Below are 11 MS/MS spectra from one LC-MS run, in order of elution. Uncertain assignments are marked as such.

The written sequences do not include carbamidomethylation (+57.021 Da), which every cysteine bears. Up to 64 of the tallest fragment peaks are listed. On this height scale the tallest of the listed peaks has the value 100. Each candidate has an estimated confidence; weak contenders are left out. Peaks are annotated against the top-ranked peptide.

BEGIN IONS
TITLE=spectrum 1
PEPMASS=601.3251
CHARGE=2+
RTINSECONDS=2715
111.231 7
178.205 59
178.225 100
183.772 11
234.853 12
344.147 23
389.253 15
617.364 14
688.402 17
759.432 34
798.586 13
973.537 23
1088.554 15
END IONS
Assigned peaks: 389.253 is y2, 617.364 is y4, 688.402 is y5, 973.537 is y8, 1088.554 is y9, 344.147 is b3
ID: IDDVAALDK[GG]K (80%); IDDVAALDKK[GG] (15%)
The fragments leave the site open.
Organism: Homo sapiens

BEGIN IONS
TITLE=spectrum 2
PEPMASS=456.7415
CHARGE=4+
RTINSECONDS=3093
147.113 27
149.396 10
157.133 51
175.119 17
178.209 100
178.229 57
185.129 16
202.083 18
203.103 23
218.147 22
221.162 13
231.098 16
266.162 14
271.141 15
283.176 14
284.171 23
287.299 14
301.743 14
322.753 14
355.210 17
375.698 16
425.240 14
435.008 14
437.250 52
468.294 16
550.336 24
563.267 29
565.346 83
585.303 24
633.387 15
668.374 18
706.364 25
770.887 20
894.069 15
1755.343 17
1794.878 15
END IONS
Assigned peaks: 147.113 is y1, 284.171 is y2, 355.210 is y3, 468.294 is y4, 565.346 is y5, 283.176 is y5++, 770.887 is b12++, 266.162 is y2-H2O
ID: QYYK[GG]VVNSYPLAHK (90%)
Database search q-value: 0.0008
Organism: Homo sapiens
Order taken from the database: Q1-Y9

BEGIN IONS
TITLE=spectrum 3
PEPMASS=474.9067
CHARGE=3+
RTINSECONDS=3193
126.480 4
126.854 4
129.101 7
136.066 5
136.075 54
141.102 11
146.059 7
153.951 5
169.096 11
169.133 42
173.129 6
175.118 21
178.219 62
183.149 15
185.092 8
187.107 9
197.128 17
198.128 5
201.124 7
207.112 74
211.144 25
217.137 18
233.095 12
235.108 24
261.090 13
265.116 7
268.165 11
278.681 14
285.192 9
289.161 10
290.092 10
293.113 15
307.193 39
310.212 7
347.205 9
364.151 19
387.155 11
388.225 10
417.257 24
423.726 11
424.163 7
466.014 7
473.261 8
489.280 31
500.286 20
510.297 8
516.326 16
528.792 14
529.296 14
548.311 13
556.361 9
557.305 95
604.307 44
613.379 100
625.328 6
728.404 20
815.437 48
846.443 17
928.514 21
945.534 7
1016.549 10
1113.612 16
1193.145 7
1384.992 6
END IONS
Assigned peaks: 175.118 is y1, 417.257 is y2, 516.326 is y3, 613.379 is y4, 307.193 is y4++, 728.404 is y5, 815.437 is y6, 928.514 is y7, 235.108 is b2, 364.151 is b3, 207.112 is a2, 136.075 is immonium Y
ID: AYEMLSDPVK[GG]R (99%)
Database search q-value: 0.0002
Organism: Homo sapiens
Order taken from the database: A1-Y2

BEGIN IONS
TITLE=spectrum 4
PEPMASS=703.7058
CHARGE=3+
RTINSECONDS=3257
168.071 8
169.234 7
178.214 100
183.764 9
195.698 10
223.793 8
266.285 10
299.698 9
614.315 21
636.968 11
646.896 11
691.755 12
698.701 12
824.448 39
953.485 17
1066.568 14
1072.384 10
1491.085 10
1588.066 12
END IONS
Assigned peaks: 614.315 is y6, 824.448 is y8, 953.485 is y9, 1066.568 is y10
ID: K[GG]GQEVCVKIEPIPGESPK (40%); KGQEVCVK[GG]IEPIPGESPK (20%)
The fragments leave the site open.

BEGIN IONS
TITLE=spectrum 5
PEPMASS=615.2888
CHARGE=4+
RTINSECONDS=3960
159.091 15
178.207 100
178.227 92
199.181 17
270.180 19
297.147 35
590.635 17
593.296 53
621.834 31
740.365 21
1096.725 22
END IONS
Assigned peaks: 593.296 is y5, 297.147 is y5++, 740.365 is y6, 159.091 is immonium W
ID: SK[GG]WDEEWDKNKSAFPFSDK (25%); SKWDEEWDK[GG]NKSAFPFSDK (20%); SKWDEEWDKNK[GG]SAFPFSDK (15%)
The fragments leave the site open.

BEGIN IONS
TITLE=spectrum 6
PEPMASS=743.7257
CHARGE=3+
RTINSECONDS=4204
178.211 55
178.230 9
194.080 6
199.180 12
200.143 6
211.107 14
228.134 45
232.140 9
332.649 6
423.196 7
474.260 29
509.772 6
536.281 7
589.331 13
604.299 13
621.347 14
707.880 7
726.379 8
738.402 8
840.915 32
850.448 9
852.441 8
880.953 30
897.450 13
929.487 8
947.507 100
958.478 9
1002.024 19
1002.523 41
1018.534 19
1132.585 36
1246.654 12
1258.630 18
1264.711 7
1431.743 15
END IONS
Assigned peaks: 232.140 is y2, 621.347 is y4, 850.448 is y6, 947.507 is y7, 474.260 is y7++, 1018.534 is y8, 509.772 is y8++, 1132.585 is y9, 1431.743 is y12, 228.134 is b2, 929.487 is y7-H2O, 211.107 is b2-NH3
ID: VQLDTIQGELNAPTQFK[GG]GR (90%)
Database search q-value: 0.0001
Organism: Homo sapiens
Order taken from the database: V1-Q2, L3-Q7, G8-L10, T14-Q15, F16-K17, G18-R19

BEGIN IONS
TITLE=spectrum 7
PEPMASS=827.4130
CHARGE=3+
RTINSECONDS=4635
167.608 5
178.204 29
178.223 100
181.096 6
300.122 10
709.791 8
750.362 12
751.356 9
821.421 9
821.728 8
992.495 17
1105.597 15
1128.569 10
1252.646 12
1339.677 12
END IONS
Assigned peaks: 750.362 is y6, 992.495 is y7, 1252.646 is y9, 1339.677 is y10, 300.122 is int PSD
ID: QPPSDAALTM[Oxidation]LSFIK[GG]SNCTLR (90%)
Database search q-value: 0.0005
Organism: Homo sapiens
Order taken from the database: Q1-L11, F13-I14, S16-R21

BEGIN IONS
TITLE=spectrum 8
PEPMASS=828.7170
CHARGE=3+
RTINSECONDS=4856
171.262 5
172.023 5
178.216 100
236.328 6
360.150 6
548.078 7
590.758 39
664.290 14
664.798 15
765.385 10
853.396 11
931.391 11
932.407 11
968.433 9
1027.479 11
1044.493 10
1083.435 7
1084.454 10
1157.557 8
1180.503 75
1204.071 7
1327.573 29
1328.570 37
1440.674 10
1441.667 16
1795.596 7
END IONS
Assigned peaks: 853.396 is y5, 968.433 is y6, 1083.435 is y7, 1180.503 is y8, 590.758 is y8++, 1327.573 is y9, 664.290 is y9++, 1440.674 is y10, 360.150 is b4, 931.391 is b9, 1044.493 is b10, 1157.557 is b11, 1328.570 is y9 13C, 1441.667 is y10 13C
ID: TSGNVEDDLIIFPDDCEFK[GG]R (90%)
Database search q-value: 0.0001
Organism: Homo sapiens
Order taken from the database: T1-N4, V5-L9, C16-R20

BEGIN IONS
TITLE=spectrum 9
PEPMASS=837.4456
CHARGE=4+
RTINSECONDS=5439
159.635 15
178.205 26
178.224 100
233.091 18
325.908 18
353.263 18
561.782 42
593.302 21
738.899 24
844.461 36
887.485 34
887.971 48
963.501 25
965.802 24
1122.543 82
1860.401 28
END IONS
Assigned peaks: 1122.543 is y9, 561.782 is y9++, 738.899 is y12++, 887.485 is y15++
ID: LSQMAVQGLQQFK[GG]SPLLQLPHIEEDNLR (60%)

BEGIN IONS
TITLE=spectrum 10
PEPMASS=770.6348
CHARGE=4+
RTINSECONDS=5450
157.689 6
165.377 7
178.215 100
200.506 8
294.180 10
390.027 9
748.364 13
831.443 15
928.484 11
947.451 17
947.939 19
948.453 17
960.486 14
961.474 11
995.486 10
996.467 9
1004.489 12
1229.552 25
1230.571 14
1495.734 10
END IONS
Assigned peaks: 294.180 is y2, 831.443 is y6, 960.486 is y7, 1495.734 is b12, 748.364 is b12++, 947.451 is b16++, 995.486 is b17-NH3++
ID: TK[GG]IQNAVHCTDLPEDGLLEVQYFFK (60%)

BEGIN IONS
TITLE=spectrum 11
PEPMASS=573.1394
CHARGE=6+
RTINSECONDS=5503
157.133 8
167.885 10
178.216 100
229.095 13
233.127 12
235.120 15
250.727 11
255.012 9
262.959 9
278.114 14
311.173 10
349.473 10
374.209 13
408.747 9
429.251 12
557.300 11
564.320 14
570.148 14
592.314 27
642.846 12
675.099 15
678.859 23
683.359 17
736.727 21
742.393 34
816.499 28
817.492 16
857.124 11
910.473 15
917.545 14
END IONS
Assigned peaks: 816.499 is y7, 408.747 is y7++, 917.545 is y8, 742.393 is y18+++, 910.473 is y22+++, 429.251 is b4, 592.314 is b5, 157.133 is a2, 564.320 is a5, 570.148 is precursor-H2O^6, 311.173 is int PNV, 374.209 is int PYL
ID: IAFPYLYNNLPHHVHLTWYHTPNVVFIK (60%)

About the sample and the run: Species sampled: Homo sapiens. Sample conditions: strain: HEK293T; material: cells; genotype: mysterin RING finger and RZ finger mutant (H4014N/H4509A) overexpression; extract: K-ε-GG ubiquitin remnant peptide enrichment. Proteins were proteolysed with trypsin. Peptides were fragmented with HCD and the spectra were recorded on Orbitrap Fusion Lumos.